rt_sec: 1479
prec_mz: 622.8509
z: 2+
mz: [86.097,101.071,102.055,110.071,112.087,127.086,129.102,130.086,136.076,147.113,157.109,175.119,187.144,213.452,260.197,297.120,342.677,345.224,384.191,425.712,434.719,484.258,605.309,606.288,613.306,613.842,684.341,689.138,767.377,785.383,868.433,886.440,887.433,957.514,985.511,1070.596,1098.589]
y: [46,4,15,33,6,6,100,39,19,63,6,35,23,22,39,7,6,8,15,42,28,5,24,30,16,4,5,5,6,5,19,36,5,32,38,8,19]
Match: RGAAGAEATTVLK
Certainty: 99%
Formula: C52H93N17O18
Monoisotopic mass: 1243.6884 Da
Share of listed intensity explained: 67%
Backbone bonds with an ion: 7 of 12
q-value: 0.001
Fragment matches: Imm-L/I (86.097) | Imm-E (102.055) | Imm-R-NH3 (112.087) | y_1-H2O (129.102) | y_1-NH3 (130.086) | y_1 (147.113) | y_2 (260.197) | b_8^2 (342.677) | b_9-H2O^2 (384.191) | b_10-H2O^2 (434.719) | b_6 (484.258) | b_7 (613.306) | precursor-H2O^2 (613.842) | b_8 (684.341) | b_9-H2O (767.377) | b_9 (785.383) | b_10-H2O (868.433) | b_10 (886.440) | a_11 (957.514) | b_11 (985.511) | y_12-H2O (1070.596) | b_12 (1098.589)

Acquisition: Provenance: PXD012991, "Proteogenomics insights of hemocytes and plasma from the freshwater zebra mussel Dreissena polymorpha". organism=Dreissena polymorpha. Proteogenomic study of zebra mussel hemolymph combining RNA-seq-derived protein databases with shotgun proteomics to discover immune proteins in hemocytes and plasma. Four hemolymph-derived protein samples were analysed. Digestion: trypsin. The spectra were recorded on Q Exactive.